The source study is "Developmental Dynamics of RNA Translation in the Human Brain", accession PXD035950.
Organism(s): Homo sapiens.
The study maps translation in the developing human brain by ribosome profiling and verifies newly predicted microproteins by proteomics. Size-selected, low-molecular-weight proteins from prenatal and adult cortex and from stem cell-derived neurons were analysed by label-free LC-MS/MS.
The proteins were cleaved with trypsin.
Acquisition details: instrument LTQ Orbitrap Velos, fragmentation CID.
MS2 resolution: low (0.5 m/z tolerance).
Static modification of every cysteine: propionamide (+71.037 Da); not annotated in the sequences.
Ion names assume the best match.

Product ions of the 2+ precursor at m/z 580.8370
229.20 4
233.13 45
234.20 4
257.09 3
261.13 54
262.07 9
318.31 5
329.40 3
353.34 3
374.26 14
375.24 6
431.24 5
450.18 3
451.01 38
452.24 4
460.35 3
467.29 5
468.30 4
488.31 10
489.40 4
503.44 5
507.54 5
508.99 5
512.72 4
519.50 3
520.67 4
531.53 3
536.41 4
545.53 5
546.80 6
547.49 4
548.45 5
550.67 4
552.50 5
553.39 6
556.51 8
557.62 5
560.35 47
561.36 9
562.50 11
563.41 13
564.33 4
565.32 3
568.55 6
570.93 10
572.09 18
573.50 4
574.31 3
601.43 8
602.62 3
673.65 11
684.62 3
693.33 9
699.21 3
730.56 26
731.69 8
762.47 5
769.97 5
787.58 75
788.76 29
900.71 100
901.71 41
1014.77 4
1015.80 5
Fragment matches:
503.44  y4
560.35  y5 +G
673.65  y6 +I
730.56  y7 +G
787.58  y8 +G
900.71  y9 +L
451.01  y9++
431.24  b4
488.31  b5 +G
601.43  b6 +I
1014.77  b10
233.13  a2
261.13  y2 or b2
374.26  y3 or b3
572.09  precursor-H2O++
489.40  b5 13C
561.36  y5 13C
602.62  b6 13C
731.69  y7 13C
788.76  y8 13C
901.71  y9 13C
Likeliest peptide: FLLGGIGELNK
Match probability: 99%
Modifications: none | Chemical formula: C54H89N13O15 | Calculated mass: 1159.6601 Da | Precursor mass error: -0.6 ppm | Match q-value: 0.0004 | Organism: Homo sapiens